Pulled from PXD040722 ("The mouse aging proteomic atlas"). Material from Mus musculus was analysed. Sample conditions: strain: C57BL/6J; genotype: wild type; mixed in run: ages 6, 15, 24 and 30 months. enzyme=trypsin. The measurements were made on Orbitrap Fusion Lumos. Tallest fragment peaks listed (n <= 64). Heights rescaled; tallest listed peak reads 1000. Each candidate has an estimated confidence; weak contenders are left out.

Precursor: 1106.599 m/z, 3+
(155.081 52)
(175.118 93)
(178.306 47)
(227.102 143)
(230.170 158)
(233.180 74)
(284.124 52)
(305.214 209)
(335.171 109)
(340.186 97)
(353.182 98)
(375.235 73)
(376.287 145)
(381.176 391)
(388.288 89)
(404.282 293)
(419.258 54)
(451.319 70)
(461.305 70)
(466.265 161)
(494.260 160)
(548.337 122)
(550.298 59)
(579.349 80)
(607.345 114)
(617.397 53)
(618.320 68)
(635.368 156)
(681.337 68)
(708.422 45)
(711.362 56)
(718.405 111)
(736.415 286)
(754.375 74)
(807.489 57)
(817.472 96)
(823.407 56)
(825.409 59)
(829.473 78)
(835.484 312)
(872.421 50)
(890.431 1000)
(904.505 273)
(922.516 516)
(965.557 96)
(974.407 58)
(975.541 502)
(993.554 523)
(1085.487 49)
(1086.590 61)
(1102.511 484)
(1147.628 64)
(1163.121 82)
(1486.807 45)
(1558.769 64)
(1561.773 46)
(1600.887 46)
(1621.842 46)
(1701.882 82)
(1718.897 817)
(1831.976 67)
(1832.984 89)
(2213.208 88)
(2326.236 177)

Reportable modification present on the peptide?
Yes, list a TMTpro tag on the N-terminus and a TMTpro tag on K17.

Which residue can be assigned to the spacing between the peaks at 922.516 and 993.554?
The gap comes to 71.038. The residue that fits is alanine (A), residue mass 71.037.

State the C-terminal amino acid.
Arginine, i.e. R.

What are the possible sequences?
1. (tmtpro)-VGSSTVSAPGPELLPSK(tmtpro)PDGSQGGELSR | 0.99

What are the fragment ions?
m/z 155.081: internal PG
m/z 175.118: y1
m/z 227.102: internal PE
m/z 284.124: internal GPE
m/z 305.214: whole tag
m/z 340.186: internal PEL
m/z 375.235: y3
m/z 376.287: a1
m/z 381.176: internal PGPE
m/z 404.282: b1
m/z 461.305: b2
m/z 494.260: internal PGPEL
m/z 548.337: b3
m/z 607.345: internal PGPELL
m/z 617.397: internal PSK(tmtpro)
m/z 618.320: y6
m/z 635.368: b4
m/z 708.422: a5
m/z 718.405: b5-18
m/z 736.415: b5
m/z 807.489: a6
m/z 817.472: b6-18
m/z 829.473: internal PSK(tmtpro)PD
m/z 835.484: b6
m/z 872.421: y9-18
m/z 890.431: y9
m/z 904.505: b7-18
m/z 922.516: b7
m/z 965.557: a8
m/z 975.541: b8-18
m/z 993.554: b8
m/z 1085.487: y11-17
m/z 1102.511: y11
m/z 1147.628: b10
m/z 1163.121: y20^2
m/z 1486.807: b13
m/z 1621.842: y13
m/z 1701.882: y14-17
m/z 1718.897: y14
m/z 1831.976: y15
m/z 1832.984: y15 M+1

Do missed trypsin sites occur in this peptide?
Count: 0.

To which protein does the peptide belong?
Isoform 2 of Protein transport protein Sec16A (Sec16a, E9QAT4-2), residues 2285 to 2312.

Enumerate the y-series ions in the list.
y1, y3, y6, y9, y11, y13, y14, y15 and y20.